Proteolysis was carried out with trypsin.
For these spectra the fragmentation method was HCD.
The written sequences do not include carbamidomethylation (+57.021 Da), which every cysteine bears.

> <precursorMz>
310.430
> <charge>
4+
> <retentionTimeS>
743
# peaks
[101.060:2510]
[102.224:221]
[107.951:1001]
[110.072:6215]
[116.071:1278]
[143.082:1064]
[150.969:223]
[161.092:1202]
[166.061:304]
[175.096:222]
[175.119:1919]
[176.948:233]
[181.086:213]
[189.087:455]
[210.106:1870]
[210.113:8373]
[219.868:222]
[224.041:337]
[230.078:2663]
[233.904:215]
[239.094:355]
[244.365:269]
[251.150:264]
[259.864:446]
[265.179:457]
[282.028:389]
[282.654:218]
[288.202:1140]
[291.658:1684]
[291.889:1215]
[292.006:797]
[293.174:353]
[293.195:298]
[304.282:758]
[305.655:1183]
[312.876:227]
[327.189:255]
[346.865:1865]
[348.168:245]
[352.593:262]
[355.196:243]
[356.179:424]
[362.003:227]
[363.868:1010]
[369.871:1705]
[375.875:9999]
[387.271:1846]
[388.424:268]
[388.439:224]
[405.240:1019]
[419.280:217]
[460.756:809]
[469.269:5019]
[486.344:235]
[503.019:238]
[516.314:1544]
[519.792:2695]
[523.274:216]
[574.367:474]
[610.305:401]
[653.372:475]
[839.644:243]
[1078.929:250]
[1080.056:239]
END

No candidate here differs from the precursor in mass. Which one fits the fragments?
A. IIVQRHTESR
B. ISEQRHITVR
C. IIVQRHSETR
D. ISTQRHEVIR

Candidate D, ISTQRHEVIR. Matched b and y ions per candidate: 2 for A, 4 for B, 2 for C and 11 for D.

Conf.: secure
Explained peaks: 175.119 y1, 288.202 y2, 387.271 y3, 516.314 y4, 653.372 y5, 327.189 y5^2+, 405.240 y6^2+, 469.269 y7^2+, 519.792 y8^2+, 346.865 y8^3+, 375.875 y9^3+, 460.756 y7-17^2+, 161.092 internal ST-28, 189.087 internal ST, 523.274 internal TQRH, 110.072 immonium H